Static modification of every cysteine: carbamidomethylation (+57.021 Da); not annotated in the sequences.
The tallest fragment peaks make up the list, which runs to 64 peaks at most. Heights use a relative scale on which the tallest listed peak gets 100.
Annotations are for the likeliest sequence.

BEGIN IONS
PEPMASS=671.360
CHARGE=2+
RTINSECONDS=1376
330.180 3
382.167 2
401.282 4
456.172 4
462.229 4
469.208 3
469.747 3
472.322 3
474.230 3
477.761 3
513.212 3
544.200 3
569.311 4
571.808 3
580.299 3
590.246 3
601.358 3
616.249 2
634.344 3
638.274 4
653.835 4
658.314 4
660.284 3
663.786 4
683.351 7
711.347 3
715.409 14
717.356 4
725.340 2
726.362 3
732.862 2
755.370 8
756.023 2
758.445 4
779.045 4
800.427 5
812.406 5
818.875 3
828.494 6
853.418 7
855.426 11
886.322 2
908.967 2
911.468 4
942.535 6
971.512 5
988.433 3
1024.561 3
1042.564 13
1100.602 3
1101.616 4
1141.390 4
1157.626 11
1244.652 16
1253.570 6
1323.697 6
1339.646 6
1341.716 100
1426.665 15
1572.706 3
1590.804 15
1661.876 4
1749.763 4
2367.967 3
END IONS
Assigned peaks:
| m/z | ion |
|---|---|
| 401.28 | y3 |
| 472.32 | y4 |
| 601.36 | y5 |
| 715.41 | y6 |
| 828.49 | y7 |
| 942.54 | y8 |
| 1100.60 | y10 |
| 1157.63 | y11 |
| 1244.65 | y12 |
| 382.17 | b5-H2O |
| 1341.72 | precursor |
ID: PSGGTNINEALLR, 0.99
Formula: C56H96N18O20; Matched intensity: 41%; Cleavages seen: 9 of 12; Species: Homo sapiens; Termini: one end was not made by the enzyme; Order not shown by the fragments: G4-T5, L11-R13

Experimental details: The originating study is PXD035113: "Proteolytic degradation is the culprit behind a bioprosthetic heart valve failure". Sample from Homo sapiens. Proteins were digested with trypsin. The data come from maXis.